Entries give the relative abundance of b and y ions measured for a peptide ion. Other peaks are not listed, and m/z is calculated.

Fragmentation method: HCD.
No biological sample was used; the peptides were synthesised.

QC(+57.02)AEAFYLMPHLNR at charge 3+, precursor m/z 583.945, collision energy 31
175.119	7	y(1)+
270.156	10	y(4)++
289.096	4	b(2)+
289.162	2	y(2)+
318.682	23	y(5)++
384.203	6	y(6)++
402.246	6	y(3)+
440.745	2	y(7)++
522.276	8	y(8)++
539.305	8	y(4)+
560.213	1	b(5)+
595.811	6	y(9)++
631.329	3	y(10)++
636.358	100	y(5)+
695.850	3	y(11)++
707.282	4	b(6)+
731.369	3	y(12)++
767.398	28	y(6)+
811.384	1	y(13)++
870.345	5	b(7)+
880.482	21	y(7)+
1043.546	10	y(8)+
1190.614	2	y(9)+

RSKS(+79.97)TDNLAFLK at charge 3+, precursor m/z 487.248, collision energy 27
147.113	100	y(1)+
244.140	11	b(2)+
260.197	42	y(2)+
270.121	7	b(4)++
296.197	4	y(5)++
372.235	80	b(3)+
378.158	59	b(6)++
407.265	40	y(3)+
435.179	22	b(7)++
461.256	13	y(8)++
478.302	96	y(4)+
491.721	15	b(8)++
527.240	31	b(9)++
591.386	51	y(5)+
600.774	31	b(10)++
657.316	21	b(11)++
705.429	70	y(6)+
755.308	7	b(6)+
820.456	40	y(7)+
921.504	11	y(8)+
1053.472	8	b(9)+
1200.541	6	b(10)+

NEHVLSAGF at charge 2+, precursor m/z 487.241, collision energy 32
166.086	100	y(1)+
223.108	63	y(2)+
294.145	3	y(3)+
381.152	51	b(3)+
480.220	49	b(4)+
593.304	25	b(5)+
680.336	14	b(6)+
751.373	6	b(7)+
808.395	17	b(8)+

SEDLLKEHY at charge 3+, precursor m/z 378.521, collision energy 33
182.081	57	y(1)+
217.082	40	b(2)+
288.642	4	y(4)++
319.140	100	y(2)+
332.109	32	b(3)+
345.184	16	y(5)++
401.727	18	y(6)++
448.183	35	y(3)+
459.240	8	y(7)++
523.761	5	y(8)++
558.277	6	b(5)+
576.278	78	y(4)+
689.362	58	y(5)+
802.446	5	y(6)+

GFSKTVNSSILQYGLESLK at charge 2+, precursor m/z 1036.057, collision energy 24
347.229	33	y(3)+
620.340	67	b(6)+
646.377	67	y(6)+
809.440	67	y(7)+
934.012	67	y(17)++
937.499	67	y(8)+
1021.531	67	b(10)+
1050.583	67	y(9)+
1250.699	67	y(11)+
1262.674	33	b(12)+
1337.731	33	y(12)+
1451.774	100	y(13)+
1550.842	67	y(14)+
1651.890	67	y(15)+

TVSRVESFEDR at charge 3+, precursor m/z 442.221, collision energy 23
175.119	2	y(1)+
201.123	7	b(2)+
290.146	2	y(2)+
419.188	3	y(3)+
562.770	100	y(9)++
566.257	2	y(4)+
612.304	10	y(10)++
653.289	3	y(5)+

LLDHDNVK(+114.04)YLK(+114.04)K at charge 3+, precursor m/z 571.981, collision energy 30
147.113	14	y(1)+
227.175	13	b(2)+
333.203	2	y(4)++
342.202	3	b(3)+
354.669	3	b(6)++
389.251	38	y(2)+
454.272	18	y(5)++
479.261	5	b(4)+
502.335	38	y(3)+
503.806	6	y(6)++
525.272	17	b(8)++
560.827	2	y(7)++
594.288	10	b(5)+
606.804	4	b(9)++
618.341	3	y(8)++
663.346	3	b(10)++
665.398	100	y(4)+
686.870	19	y(9)++
708.331	33	b(6)+
744.384	55	y(10)++
784.415	3	b(11)++
800.926	54	y(11)++
807.400	48	b(7)+
907.536	21	y(5)+
1006.604	3	y(6)+
1049.537	5	b(8)+
1120.647	3	y(7)+
1212.601	2	b(9)+
1235.674	3	y(8)+
1325.685	1	b(10)+

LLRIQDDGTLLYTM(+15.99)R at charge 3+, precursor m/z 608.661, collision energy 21
175.119	2	y(1)+
227.175	5	b(2)+
293.636	8	y(4)++
322.154	4	y(2)+
350.178	14	y(5)++
383.277	1	b(3)+
406.720	12	y(6)++
423.202	26	y(3)+
427.740	3	b(7)++
456.251	3	b(8)++
457.244	2	y(7)++
496.361	1	b(4)+
506.775	24	b(9)++
563.317	28	b(10)++
586.265	100	y(4)+
619.859	15	b(11)++
624.419	3	b(5)+
699.349	61	y(5)+
739.446	3	b(6)+
751.914	1	b(13)++
799.404	2	y(13)++
812.433	16	y(6)+
825.432	14	b(14)++
854.473	3	b(7)+
911.495	6	b(8)+
913.481	2	y(7)+
970.503	2	y(8)+
1012.542	30	b(9)+
1125.626	23	b(10)+
1238.710	4	b(11)+

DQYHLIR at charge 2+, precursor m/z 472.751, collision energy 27
175.119	24	y(1)+
244.093	76	b(2)+
269.677	23	y(4)++
288.203	26	y(2)+
351.208	46	y(5)++
401.287	52	y(3)+
407.156	6	b(3)+
415.238	16	y(6)++
538.346	89	y(4)+
544.215	15	b(4)+
657.299	12	b(5)+
701.409	100	y(5)+
770.383	5	b(6)+

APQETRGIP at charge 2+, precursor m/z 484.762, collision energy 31
116.071	83	y(1)+
169.097	17	b(2)+
427.230	12	b(8)++
449.243	100	y(8)++
543.325	28	y(5)+
672.367	61	y(6)+
740.369	16	b(7)+
800.426	74	y(7)+
853.453	37	b(8)+
897.479	14	y(8)+